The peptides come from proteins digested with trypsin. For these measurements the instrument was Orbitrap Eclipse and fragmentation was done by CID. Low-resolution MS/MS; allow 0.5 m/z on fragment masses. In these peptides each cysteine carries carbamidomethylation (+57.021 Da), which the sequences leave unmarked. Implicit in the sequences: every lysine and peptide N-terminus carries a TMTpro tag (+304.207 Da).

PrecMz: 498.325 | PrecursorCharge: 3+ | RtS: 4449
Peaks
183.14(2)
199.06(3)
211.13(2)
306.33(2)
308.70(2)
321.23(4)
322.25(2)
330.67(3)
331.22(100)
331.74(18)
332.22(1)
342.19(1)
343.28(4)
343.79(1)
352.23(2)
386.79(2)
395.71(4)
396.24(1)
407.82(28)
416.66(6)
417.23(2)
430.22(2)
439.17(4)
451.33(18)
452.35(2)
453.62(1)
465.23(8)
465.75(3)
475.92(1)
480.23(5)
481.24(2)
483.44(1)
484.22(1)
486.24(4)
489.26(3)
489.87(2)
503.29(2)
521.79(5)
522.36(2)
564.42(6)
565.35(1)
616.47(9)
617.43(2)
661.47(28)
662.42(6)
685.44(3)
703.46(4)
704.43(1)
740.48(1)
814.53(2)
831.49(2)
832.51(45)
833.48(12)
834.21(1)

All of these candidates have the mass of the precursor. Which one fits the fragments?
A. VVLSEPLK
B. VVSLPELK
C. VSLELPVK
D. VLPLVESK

VVLSEPLK, candidate A.

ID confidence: 99%
What each peak is:
y1	451.33
y2	564.42
y3	661.47
y3^2	331.22
y4^2	395.71
b3	616.47
b4	703.46
b5	832.51
b6^2	465.23
b7^2	521.79
b4-H2O	685.44
b4-H2O^2	343.28
b5-H2O^2	407.82
y1 iso1	452.35
y2 iso1	565.35
b3 iso1	617.43
y3 iso1	662.42
b4 iso1	704.43
b5 iso1	833.48